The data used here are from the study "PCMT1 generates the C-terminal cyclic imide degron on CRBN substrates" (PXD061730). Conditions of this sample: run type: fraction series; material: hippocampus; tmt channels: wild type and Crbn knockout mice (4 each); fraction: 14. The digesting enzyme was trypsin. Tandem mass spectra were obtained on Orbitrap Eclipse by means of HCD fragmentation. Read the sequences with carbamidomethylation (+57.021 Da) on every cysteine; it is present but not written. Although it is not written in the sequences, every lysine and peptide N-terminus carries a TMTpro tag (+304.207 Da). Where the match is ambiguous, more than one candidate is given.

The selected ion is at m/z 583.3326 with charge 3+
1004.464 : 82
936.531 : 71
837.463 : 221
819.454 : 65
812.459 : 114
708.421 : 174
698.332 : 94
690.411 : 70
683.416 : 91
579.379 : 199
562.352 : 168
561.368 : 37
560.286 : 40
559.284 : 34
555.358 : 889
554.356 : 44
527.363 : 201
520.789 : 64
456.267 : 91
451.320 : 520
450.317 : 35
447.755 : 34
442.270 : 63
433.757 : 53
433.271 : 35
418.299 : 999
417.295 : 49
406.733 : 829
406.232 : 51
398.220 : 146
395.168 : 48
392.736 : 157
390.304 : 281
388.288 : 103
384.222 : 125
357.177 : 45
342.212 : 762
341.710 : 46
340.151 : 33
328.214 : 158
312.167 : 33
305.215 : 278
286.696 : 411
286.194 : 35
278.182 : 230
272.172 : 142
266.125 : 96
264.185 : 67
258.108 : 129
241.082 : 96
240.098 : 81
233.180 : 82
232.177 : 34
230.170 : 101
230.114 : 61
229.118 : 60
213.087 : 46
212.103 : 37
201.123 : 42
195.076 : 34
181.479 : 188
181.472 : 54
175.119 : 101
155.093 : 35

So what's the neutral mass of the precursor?
Result 1746.976 Da; calc: (m/z − 1.00728) × 3.

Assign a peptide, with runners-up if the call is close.
#1 IHQEVEEQK	99%

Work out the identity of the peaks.
451.320 (y(1)), 579.379 (y(2)), 708.421 (y(3)), 837.463 (y(4)), 936.531 (y(5)), 418.299 (b(1)), 555.358 (b(2)), 278.182 (b(2)^2+), 683.416 (b(3)), 342.212 (b(3)^2+), 812.459 (b(4)), 406.733 (b(4)^2+), 456.267 (b(5)^2+), 520.789 (b(6)^2+), 561.368 (y(2)-H2O), 562.352 (y(2)-NH3), 690.411 (y(3)-H2O), 819.454 (y(4)-H2O), 398.220 (b(4)-NH3^2+), 447.755 (b(5)-NH3^2+), 390.304 (a(1)), 527.363 (a(2)), 201.123 (int EV-CO), 229.118 (int EV), 230.114 (int QE-CO), 240.098 (int QE-H2O), 258.108 (int QE), 266.125 (int HQ), 357.177 (int QEV), 395.168 (int HQE), 305.215 (tag ion)

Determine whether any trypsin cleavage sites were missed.
There are none.

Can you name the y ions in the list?
y1, y2, y3, y4 and y5.

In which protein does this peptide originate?
IQ calmodulin-binding motif-containing protein 1 (Iqcb1, Q8BP00, Mus musculus), residues 285 to 293.